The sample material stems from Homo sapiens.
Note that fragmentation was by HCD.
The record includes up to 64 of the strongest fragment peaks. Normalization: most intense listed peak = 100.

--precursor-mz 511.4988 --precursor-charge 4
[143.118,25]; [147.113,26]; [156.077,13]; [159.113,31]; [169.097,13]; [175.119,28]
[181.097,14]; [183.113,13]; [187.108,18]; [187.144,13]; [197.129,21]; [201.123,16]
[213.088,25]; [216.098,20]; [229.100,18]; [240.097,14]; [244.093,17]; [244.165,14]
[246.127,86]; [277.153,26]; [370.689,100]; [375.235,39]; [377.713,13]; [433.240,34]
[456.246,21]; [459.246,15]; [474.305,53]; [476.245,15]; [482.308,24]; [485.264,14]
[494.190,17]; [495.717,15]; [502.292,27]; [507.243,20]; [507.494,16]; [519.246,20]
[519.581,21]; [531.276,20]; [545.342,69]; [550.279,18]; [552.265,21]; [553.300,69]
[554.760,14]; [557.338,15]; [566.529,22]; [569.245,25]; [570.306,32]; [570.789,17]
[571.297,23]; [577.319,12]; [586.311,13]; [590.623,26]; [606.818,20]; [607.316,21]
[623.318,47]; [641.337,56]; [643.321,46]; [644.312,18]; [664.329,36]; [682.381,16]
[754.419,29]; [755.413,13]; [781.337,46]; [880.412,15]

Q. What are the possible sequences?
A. C(cam)LTLHNNEGSYLAHTQGK
Assignment confidence: very strong, 99%

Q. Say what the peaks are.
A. y1 (147.113); y2-NH3 (187.108); a2 (246.127); y7²⁺ (377.713); y4 (433.240); y8²⁺ (459.246); precursor-NH3⁴⁺ (507.243); precursor-NH3⁴⁺ isotope (507.494); y14³⁺ (519.246); y14³⁺ isotope (519.581); y10²⁺ (531.276); y5 (570.306); y16³⁺ (590.623); y6 (641.337); y7 (754.419)